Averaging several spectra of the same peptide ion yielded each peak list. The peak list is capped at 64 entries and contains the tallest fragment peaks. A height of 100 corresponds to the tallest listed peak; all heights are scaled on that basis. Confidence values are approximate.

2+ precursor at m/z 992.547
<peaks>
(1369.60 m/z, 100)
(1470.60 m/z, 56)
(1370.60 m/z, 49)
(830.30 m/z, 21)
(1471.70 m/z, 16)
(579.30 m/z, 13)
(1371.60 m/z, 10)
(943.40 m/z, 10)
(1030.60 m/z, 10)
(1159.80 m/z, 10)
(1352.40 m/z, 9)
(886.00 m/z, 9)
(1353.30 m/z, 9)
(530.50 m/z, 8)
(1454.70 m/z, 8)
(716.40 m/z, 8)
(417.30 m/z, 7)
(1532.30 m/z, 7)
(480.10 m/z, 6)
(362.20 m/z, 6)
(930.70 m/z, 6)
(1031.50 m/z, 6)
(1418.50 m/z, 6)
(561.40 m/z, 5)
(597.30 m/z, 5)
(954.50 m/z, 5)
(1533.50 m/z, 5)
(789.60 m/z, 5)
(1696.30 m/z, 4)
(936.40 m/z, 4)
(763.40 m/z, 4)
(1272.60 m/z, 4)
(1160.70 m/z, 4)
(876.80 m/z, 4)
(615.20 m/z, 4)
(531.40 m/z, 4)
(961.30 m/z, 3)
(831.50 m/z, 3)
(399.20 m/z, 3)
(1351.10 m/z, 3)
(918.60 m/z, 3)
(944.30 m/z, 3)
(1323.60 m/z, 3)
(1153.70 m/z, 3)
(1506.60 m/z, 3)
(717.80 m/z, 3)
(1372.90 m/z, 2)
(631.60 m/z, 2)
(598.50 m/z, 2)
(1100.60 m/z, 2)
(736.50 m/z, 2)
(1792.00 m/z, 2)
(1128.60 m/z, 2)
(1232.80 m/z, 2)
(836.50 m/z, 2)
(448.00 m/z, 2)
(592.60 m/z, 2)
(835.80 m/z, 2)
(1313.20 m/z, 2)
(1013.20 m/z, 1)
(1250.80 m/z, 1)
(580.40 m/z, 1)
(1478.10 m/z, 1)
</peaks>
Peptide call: LTVSITPIESLNWIQNR, very high, 99%
Mods: none
Molecular formula: C89H146N24O27
Theoretical neutral mass: 1983.0789 Da
Explained intensity: 68%
Cleavages seen: 10 of 16
Taxon: Schizosaccharomyces pombe
Stretches of unproven order: L1-I5, Q15-R17
Identified fragments:
<peaks>
(1369.60 m/z, 100) "y11"
(1470.60 m/z, 56) "y12"
(1370.60 m/z, 49) "y11 M+1"
(830.30 m/z, 21) "y6"
(1471.70 m/z, 16) "y12 M+1"
(579.30 m/z, 13) "unknown"
(1371.60 m/z, 10) "unknown"
(943.40 m/z, 10) "y7"
(1030.60 m/z, 10) "y8"
(1159.80 m/z, 10) "y9"
(1352.40 m/z, 9) "unknown"
(886.00 m/z, 9) "unknown"
(1353.30 m/z, 9) "unknown"
(530.50 m/z, 8) "y4"
(1454.70 m/z, 8) "b13"
(716.40 m/z, 8) "y5"
(417.30 m/z, 7) "y3"
(1532.30 m/z, 7) "unknown"
(480.10 m/z, 6) "unknown"
(362.20 m/z, 6) "unknown"
(930.70 m/z, 6) "unknown"
(1031.50 m/z, 6) "y8 M+1"
(1418.50 m/z, 6) "unknown"
(561.40 m/z, 5) "unknown"
(597.30 m/z, 5) "b6-H2O"
(954.50 m/z, 5) "b9"
(1533.50 m/z, 5) "unknown"
(789.60 m/z, 5) "unknown"
(1696.30 m/z, 4) "unknown"
(936.40 m/z, 4) "unknown"
(763.40 m/z, 4) "unknown"
(1272.60 m/z, 4) "y10"
(1160.70 m/z, 4) "y9 M+1"
(876.80 m/z, 4) "unknown"
(615.20 m/z, 4) "b6"
(531.40 m/z, 4) "y4 M+1"
(961.30 m/z, 3) "unknown"
(831.50 m/z, 3) "unknown"
(399.20 m/z, 3) "y3-H2O"
(1351.10 m/z, 3) "unknown"
(918.60 m/z, 3) "unknown"
(944.30 m/z, 3) "y7 M+1"
(1323.60 m/z, 3) "unknown"
(1153.70 m/z, 3) "unknown"
(1506.60 m/z, 3) "unknown"
(717.80 m/z, 3) "unknown"
(1372.90 m/z, 2) "unknown"
(631.60 m/z, 2) "unknown"
(598.50 m/z, 2) "unknown"
(1100.60 m/z, 2) "unknown"
(736.50 m/z, 2) "unknown"
(1792.00 m/z, 2) "b16-H2O"
(1128.60 m/z, 2) "unknown"
(1232.80 m/z, 2) "unknown"
(836.50 m/z, 2) "unknown"
(448.00 m/z, 2) "unknown"
(592.60 m/z, 2) "unknown"
(835.80 m/z, 2) "unknown"
(1313.20 m/z, 2) "unknown"
(1013.20 m/z, 1) "unknown"
(1250.80 m/z, 1) "b12-H2O"
(580.40 m/z, 1) "unknown"
(1478.10 m/z, 1) "unknown"
</peaks>

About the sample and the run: The material is from Schizosaccharomyces pombe. Frag. method: CID. Fragment m/z values are accurate only to about 0.5.